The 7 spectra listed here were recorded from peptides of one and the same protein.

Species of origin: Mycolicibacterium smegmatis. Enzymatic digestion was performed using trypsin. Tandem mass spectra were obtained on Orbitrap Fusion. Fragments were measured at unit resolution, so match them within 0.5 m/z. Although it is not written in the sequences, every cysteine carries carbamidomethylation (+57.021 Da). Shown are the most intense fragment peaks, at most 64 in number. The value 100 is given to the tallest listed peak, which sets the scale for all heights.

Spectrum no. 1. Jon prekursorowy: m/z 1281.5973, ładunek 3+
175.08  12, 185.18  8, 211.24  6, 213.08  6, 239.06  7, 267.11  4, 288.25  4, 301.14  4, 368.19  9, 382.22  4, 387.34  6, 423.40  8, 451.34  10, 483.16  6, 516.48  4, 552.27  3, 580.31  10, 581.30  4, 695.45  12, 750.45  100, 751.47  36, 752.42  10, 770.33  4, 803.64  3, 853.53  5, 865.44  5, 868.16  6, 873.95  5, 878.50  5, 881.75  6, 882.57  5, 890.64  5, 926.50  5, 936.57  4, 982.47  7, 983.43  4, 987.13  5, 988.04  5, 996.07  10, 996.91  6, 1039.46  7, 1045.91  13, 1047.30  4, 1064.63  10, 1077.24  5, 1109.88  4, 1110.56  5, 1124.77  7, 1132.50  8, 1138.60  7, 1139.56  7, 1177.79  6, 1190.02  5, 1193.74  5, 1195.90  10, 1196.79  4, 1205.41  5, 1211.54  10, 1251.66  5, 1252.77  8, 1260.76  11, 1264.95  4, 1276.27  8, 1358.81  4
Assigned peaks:
y1	175.08
y2	288.25
y3	387.34
y4	516.48
y6	750.45
y7	865.44
y8	936.57
y10	1064.63
y11	1193.74
b2	213.08
b4	451.34
b5	580.31
b6	695.45
b8	853.53
b9	982.47
b10	1039.46
b11	1138.60
b12	1251.66
b19^2+	996.07
b20^2+	1045.91
a2	185.18
a4	423.40
y22^2+ or b23^2+	1195.90
b5 isotope	581.30
y6 isotope	751.47
b9 isotope	983.43
Possible peptides: {"VITHEDGTEGVLSDGDHVEVGDQLM[Oxidation]EGAADPHEVLR": 0.99}

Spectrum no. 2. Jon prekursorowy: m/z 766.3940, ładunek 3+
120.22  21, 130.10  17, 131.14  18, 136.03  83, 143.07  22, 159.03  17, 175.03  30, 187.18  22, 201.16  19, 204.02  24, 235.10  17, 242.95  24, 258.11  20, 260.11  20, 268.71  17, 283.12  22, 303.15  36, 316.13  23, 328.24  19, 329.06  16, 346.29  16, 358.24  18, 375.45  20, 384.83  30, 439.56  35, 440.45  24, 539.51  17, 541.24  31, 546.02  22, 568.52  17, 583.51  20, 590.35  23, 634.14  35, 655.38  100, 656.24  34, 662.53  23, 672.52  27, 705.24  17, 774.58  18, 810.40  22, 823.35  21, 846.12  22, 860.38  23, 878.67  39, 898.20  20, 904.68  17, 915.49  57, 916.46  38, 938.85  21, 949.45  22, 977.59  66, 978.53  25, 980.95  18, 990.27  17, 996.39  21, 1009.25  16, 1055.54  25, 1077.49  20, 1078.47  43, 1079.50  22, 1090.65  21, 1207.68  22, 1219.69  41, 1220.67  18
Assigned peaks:
y3	303.15
y5	541.24
y6	655.38
y6^2+	328.24
y7^2+	384.83
y8	915.49
y9	1078.47
y10	1207.68
y15^2+	846.12
b8^2+	439.56
b9	977.59
b10	1090.65
b10^2+	546.02
b11	1219.69
b5-NH3	590.35
b8-H2O	860.38
b2 or y1	175.03
b8 or b15^2+	878.67
immonium F	120.22
immonium Y	136.03
y6 isotope	656.24
y8 isotope	916.46
b9 isotope	978.53
y9 isotope	1079.50
b11 isotope	1220.67
Possible peptides: {"SSFREGLTVLEYFINTHGAR": 0.99}

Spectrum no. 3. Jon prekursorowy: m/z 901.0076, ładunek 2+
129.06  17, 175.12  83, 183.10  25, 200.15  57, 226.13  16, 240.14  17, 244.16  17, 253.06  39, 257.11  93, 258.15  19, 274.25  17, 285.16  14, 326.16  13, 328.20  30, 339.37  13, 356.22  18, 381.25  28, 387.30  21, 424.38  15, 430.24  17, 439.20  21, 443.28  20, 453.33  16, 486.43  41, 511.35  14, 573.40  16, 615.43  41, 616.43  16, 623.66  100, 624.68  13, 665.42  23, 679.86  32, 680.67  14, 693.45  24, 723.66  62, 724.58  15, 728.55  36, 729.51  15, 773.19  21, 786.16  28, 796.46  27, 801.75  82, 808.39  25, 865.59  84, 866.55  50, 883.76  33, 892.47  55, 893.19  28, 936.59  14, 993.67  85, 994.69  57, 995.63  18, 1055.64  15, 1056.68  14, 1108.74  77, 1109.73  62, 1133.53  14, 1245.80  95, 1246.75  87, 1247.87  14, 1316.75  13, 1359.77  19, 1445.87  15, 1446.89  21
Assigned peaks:
y1	175.12
y2	274.25
y3	387.30
y4	486.43
y5	615.43
y6	728.55
y7	865.59
y8	993.67
y9	1108.74
y10	1245.80
y10^2+	623.66
y11^2+	679.86
y12	1445.87
y12^2+	723.66
y13^2+	773.19
y14^2+	801.75
b2	200.15
b3	257.11
b4	356.22
b5	443.28
b7	693.45
b8	808.39
b9	936.59
b2-NH3	183.10
b3-NH3	240.14
b10-H2O	1055.64
a7	665.42
parent-H2O^2+	892.47
y5 isotope	616.43
y6 isotope	729.51
y7 isotope	866.55
y8 isotope	994.69
y9 isotope	1109.73
y10 isotope	1246.75
Possible peptides: {"AQGVSIHDKHIEVIVR": 0.99}

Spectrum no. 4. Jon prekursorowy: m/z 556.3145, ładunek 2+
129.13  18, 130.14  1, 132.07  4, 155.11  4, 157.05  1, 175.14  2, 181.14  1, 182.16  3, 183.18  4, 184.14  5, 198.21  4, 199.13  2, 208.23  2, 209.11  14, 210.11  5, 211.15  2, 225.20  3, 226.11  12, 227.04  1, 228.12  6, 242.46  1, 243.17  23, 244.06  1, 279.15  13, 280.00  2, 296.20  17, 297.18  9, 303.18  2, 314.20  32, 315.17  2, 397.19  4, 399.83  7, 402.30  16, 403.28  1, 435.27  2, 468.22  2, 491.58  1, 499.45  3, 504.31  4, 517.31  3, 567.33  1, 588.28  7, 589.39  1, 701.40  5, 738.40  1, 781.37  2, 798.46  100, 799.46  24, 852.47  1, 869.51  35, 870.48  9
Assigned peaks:
y1	175.14
y3	303.18
y4	402.30
y5	517.31
y6	588.28
y7	701.40
y8	798.46
y8^2+	399.83
y9	869.51
b2	243.17
b3	314.20
b2-H2O	225.20
b2-NH3	226.11
b3-H2O	296.20
y4 isotope	403.28
y6 isotope	589.39
y8 isotope	799.46
y9 isotope	870.48
Possible peptides: {"NKAPIADVAGR": 0.99}

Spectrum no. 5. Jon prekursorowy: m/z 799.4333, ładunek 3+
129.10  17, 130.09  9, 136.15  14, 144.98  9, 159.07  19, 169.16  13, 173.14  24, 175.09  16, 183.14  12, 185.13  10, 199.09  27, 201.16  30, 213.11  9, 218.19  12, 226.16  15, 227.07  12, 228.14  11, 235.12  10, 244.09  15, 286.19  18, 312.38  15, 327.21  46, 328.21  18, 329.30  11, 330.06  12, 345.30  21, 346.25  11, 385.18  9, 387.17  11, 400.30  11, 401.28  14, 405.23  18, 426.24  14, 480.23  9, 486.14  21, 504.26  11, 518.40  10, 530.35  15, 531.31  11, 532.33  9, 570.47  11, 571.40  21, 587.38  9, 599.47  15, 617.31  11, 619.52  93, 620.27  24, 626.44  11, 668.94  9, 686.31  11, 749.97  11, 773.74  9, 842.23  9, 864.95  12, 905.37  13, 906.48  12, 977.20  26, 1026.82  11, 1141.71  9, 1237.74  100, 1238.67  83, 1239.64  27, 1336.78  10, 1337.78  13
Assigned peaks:
y1	175.09
y4	530.35
y10	1237.74
y10^2+	619.52
y11	1336.78
y11^2+	668.94
y17^2+	977.20
y18^2+	1026.82
b2	144.98
b3	244.09
b4	345.30
y2-H2O	286.19
b3-H2O	226.16
b4-H2O	327.21
b5-H2O	426.24
y10 isotope	1238.67
Possible peptides: {"SGVTVSMADVLVPPQKQEILER": 0.99}

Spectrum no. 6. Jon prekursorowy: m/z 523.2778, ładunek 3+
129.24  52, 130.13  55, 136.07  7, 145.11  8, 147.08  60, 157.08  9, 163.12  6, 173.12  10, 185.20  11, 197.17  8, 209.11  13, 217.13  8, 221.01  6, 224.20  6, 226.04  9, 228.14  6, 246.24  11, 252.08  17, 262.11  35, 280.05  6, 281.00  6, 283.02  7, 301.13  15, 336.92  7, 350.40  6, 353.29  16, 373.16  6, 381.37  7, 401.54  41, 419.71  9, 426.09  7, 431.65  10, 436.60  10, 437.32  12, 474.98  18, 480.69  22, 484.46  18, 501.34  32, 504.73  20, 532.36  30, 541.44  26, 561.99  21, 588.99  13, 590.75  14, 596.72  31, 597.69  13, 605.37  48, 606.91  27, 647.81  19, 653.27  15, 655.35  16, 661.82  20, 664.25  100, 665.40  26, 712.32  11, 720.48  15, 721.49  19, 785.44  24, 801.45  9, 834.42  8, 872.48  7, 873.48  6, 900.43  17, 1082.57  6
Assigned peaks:
y1	147.08
y2	246.24
y10^2+	606.91
y11^2+	664.25
y12^2+	720.48
y12^3+	480.69
b10^2+	561.99
b11^2+	605.37
b12^2+	661.82
y1-NH3	130.13
y2-H2O	228.14
b2 or y1-H2O	129.24
b7-H2O^2+ or y9-H2O^3+	353.29
Possible peptides: {"GALNHTERNESLVK": 0.99}

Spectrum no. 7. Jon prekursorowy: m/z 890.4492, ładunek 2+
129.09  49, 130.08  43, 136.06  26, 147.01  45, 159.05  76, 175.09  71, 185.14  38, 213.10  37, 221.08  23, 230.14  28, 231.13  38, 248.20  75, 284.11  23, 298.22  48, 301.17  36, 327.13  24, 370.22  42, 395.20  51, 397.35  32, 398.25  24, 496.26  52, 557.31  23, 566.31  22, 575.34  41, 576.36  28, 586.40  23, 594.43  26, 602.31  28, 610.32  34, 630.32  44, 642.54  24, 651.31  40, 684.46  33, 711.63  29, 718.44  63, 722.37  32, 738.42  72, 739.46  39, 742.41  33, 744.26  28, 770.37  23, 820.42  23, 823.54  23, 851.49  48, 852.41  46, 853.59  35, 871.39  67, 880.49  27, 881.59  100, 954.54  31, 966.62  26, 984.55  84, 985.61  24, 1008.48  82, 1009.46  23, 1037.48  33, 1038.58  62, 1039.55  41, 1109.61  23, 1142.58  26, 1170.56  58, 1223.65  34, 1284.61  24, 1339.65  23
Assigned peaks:
y1	147.01
y2	248.20
y3	395.20
y4	496.26
y5	610.32
y8	1038.58
b6	742.41
b7	871.39
b8	984.55
b9	1170.56
b10	1284.61
y1-H2O	129.09
y2-H2O	230.14
b8-H2O	966.62
a9	1142.58
parent-H2O^2+	881.59
immonium W	159.05
b8 isotope	985.61
y8 isotope	1039.55
Possible peptides: {"ELDRLDEIWNTFTK": 0.99}

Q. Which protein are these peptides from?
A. DNA-directed RNA polymerase subunit beta' (rpoC, A0QS66).

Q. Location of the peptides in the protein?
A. ELDRLDEIWNTFTK (215-228), SGVTVSMADVLVPPQKQEILER (726-747), GALNHTERNESLVK (762-775), SSFREGLTVLEYFINTHGAR (837-856), NKAPIADVAGR (1043-1053), VITHEDGTEGVLSDGDHVEVGDQLMEGAADPHEVLR (1089-1124), AQGVSIHDKHIEVIVR (1145-1160).

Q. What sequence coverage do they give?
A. 10% (133 of 1317 residues).